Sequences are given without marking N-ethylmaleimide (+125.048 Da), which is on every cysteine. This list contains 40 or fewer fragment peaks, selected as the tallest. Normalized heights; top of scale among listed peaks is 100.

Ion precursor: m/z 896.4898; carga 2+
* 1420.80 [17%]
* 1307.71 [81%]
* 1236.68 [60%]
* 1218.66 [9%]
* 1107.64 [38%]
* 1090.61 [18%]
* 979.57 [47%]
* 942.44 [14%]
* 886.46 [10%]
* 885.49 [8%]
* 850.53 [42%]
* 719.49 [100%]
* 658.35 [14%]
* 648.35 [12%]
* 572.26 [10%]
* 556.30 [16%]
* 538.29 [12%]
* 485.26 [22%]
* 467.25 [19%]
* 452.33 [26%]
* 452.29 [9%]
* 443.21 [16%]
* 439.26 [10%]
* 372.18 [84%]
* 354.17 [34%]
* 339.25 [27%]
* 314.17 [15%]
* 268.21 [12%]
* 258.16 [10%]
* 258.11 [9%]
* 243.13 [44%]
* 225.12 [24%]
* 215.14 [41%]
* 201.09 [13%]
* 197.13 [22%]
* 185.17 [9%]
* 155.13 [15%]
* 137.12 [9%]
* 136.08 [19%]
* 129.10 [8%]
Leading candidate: EIEIAEQEMPGIIALK[+8.0142]
Confidence: near certain, 99%
Modifications: a heavy SILAC label on K16
Chemical formula: C73[13C]6H134N16[15N]2O26S
Matched intensity: 87%
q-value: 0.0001
Source protein: Adenosylhomocysteinase-like 1 (AhcyL1, Q9VZX9)
Protein positions: 110-125
Species: Drosophila melanogaster
Neutral mass: 1790.965 Da
Residues the ladder does not order: E1-I2, P10-I12
Fragment annotation: {"y1-H2O": 137.12, "y1": 155.13, "int. AE": 201.09, "a2": 215.14, "b2-H2O": 225.12, "b2": 243.13, "int. EQ": 258.11, "y2": 268.21, "int. EIA": 314.17, "y3": 339.25, "b3-H2O": 354.17, "b3": 372.18, "int. EIAE": 443.21, "int. PGIIA": 452.29, "y4": 452.33, "b4-H2O": 467.25, "b4": 485.26, "b5-H2O": 538.29, "b5": 556.30, "y7": 719.49, "y8": 850.53, "b8": 942.44, "y9": 979.57, "y10-NH3": 1090.61, "y10": 1107.64, "y11-H2O": 1218.66, "y11": 1236.68, "y12": 1307.71, "y13": 1420.80}

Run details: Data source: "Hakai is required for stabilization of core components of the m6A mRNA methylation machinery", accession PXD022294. Sample organism: Drosophila melanogaster. Experimental condition: strain: S2R+; material: cells; silac mix: Hakai knockdown (heavy) vs lacZ control knockdown (light), forward. Digest: trypsin. Acquisition: HCD on Q Exactive Plus.